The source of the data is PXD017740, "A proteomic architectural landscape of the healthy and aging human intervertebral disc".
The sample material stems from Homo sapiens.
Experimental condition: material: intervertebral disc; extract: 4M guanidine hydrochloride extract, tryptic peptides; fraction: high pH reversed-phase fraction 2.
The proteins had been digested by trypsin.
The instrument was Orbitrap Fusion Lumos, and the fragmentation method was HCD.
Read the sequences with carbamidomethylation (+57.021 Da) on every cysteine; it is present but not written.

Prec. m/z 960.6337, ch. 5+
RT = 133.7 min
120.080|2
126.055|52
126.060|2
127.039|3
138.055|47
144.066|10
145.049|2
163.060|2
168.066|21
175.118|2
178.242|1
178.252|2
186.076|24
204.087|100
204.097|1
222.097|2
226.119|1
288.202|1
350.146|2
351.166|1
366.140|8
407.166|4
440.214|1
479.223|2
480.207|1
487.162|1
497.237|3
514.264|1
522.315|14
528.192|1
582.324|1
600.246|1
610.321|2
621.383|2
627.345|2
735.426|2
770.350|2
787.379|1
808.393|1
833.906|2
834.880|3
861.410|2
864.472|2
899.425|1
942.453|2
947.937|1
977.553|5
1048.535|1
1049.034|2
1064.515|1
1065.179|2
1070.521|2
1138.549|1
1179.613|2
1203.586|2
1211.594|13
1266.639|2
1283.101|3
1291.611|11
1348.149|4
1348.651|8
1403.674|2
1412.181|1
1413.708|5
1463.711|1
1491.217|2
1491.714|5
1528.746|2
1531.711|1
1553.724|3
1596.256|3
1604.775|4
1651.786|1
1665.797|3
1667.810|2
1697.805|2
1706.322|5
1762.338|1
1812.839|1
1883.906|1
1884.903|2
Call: INGTQICPNDLVAFHDFSSDLENVPHLR carrying about 1591 Da of N-glycan of unsettled composition, fairly confident
Measured neutral mass: 4798.132 Da
What each peak is:
ion	m/z
HexNAc	204.087
HexNAc fragment	138.055
HexNAc-H2O	186.076
HexNAc-2H2O	168.066
y4	522.315
y21 2+	1211.594
y22 2+	1291.611
HexNAc fragment	144.066
HexHexNAc	366.140
y23 2+ 13C	1348.651
y26 2+ 13C	1491.714
Y1 2+	1706.322
y8	977.553
y12	1413.708
Y0 2+	1604.775
y23 2+	1348.149
b5-NH3	497.237
y22-NH3 2+	1283.101
y14	1665.797
y13	1528.746
y6	735.426
y1	175.118
y11	1266.639
y16 2+	942.453
b6-NH3	610.321
y24-NH3 2+	1403.674
y26 2+	1491.217
y16 13C	1884.903
y22 3+	861.410
y18 2+ 13C	1049.034
y7	864.472
imm F	120.080
b7-NH3	770.350
b6	627.345
y5	621.383
y10	1179.613
Hex2HexNAc	528.192
y16	1883.906
y2	288.202
int CPND	487.162
y24 2+	1412.181
y18 2+	1048.535
b7	787.379
b5	514.264
int PNDL	440.214